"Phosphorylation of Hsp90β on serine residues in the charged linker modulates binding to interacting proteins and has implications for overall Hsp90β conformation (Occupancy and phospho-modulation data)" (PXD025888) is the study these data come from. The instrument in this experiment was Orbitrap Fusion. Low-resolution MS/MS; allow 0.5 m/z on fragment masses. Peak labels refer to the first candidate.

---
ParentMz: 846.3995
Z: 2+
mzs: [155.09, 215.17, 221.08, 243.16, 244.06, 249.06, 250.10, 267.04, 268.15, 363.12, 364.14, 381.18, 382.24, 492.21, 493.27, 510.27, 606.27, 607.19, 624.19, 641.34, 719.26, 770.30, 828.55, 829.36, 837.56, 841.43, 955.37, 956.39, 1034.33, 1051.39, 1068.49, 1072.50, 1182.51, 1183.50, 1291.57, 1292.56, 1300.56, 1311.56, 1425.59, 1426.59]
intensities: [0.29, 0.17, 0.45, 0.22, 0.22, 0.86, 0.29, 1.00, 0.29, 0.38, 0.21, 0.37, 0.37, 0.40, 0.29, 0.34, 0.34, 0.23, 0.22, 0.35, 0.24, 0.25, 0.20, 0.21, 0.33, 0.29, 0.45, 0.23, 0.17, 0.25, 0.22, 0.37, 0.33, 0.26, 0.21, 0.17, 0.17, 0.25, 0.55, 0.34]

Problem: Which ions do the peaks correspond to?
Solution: y1 +K[+8.0142] (155.09) | y2 +L (268.15) | y3 +N (382.24) | y4 +Q (510.27) | y5 +M (641.34) | y6 +E (770.30) | y7 +A (841.43) | y8 +N (955.37) | y9 +L (1068.49) | y10 +N (1182.51) | y11 +E (1311.56) | y12 +N (1425.59) | b2 +EH (267.04) | b3 +N (381.18) | b5 +EN (624.19) | b9 (1051.39) | b2-H2O (249.06) | b3-H2O (363.12) | b5-H2O (606.27) | b6-H2O (719.26) | b9-NH3 (1034.33) | y4-H2O or b4-H2O (492.21) | precursor-H2O++ (837.56) | y8 isotope (956.39) | y10 isotope (1183.50) | y12 isotope (1426.59)

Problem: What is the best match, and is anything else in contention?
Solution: EHNENLNAEMQNLK[+8.0142]
Match confidence: 0.99

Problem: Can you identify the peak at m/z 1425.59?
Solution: The annotation at m/z 1425.59 is y12, which stands for the last 12 residues (NENLNAEMQNLK), charge 1+.

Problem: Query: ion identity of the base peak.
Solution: For m/z 267.04, the assignment is b2: the first 2 residues (EH), charge 1+.